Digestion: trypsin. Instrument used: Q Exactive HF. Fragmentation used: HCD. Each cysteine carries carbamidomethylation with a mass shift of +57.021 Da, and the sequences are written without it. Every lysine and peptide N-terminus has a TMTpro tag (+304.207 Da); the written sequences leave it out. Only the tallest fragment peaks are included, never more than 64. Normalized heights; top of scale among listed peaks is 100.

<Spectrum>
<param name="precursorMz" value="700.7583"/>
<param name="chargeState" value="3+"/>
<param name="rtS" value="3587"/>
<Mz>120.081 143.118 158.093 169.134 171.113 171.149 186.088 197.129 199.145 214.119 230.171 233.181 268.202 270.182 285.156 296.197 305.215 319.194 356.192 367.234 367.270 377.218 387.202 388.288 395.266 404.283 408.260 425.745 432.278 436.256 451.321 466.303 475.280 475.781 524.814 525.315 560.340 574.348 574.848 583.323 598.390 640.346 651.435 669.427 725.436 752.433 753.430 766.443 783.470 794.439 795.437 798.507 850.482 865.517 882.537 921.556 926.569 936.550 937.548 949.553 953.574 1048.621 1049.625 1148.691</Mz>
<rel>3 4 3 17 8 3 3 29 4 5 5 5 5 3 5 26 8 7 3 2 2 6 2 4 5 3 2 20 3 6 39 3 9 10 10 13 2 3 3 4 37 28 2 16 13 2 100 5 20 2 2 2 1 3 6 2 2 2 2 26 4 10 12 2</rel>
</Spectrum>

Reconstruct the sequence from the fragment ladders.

Given a precursor m/z of 700.7583 and a charge of 3+, the neutral mass equals 2099.253 Da.

y series, reading in from the C-terminus, initial value water plus a proton (19.018):
y1 451.321: +432.303 = K(+304.21)
y2 598.390: +147.069 = F
y3 669.427: +71.037 = A
y4 783.470: +114.043 = N
y5 882.537: +99.067 = V
y6 953.574: +71.037 = A
From the last y ion to the intact peptide (MH+): 1146.69 = an unread stretch

b ions, from the N-terminus, starting at a proton (1.007):
b1 436.256: +435.249 = M with the terminal +304.21
b2 583.323: +147.067 = F
b3 640.346: +57.023 = G
b4 753.430: +113.084 = L/I
b5 850.482: +97.052 = P
b6 949.553: +99.071 = V
b7 1048.621: +99.068 = V

b 1048.621 plus y 953.574 differs from the neutral mass plus two protons by 99.07 = V

For the matched peptide, MFGIPVVVAVNAFK, the calculated mass is 2099.246 Da. Telling L from I takes more than these masses.

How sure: 99%
Assigned peaks: [(120.081, "immonium F"), (143.118, "internal-GI-28"), (158.093, "internal-NA-28"), (169.134, "internal-PV-28"), (171.113, "internal-GI"), (171.149, "internal-VV-28"), (186.088, "internal-NA"), (197.129, "internal-PV"), (199.145, "internal-VV"), (214.119, "internal-VN"), (270.182, "internal-VVA"), (285.156, "internal-AVN"), (296.197, "internal-PVV"), (305.215, "whole tag"), (356.192, "internal-AVNA"), (367.234, "internal-GIPV"), (395.266, "internal-PVVV"), (408.260, "a1"), (436.256, "b1"), (451.321, "y1"), (466.303, "internal-PVVVA"), (583.323, "b2"), (598.390, "y2"), (640.346, "b3"), (669.427, "y3"), (725.436, "a4"), (753.430, "b4"), (766.443, "y4-17"), (783.470, "y4"), (850.482, "b5"), (865.517, "y5-17"), (882.537, "y5"), (921.556, "a6"), (936.550, "y6-17"), (937.548, "y6-17 iso1"), (949.553, "b6"), (953.574, "y6"), (1048.621, "b7"), (1049.625, "b7 iso1")]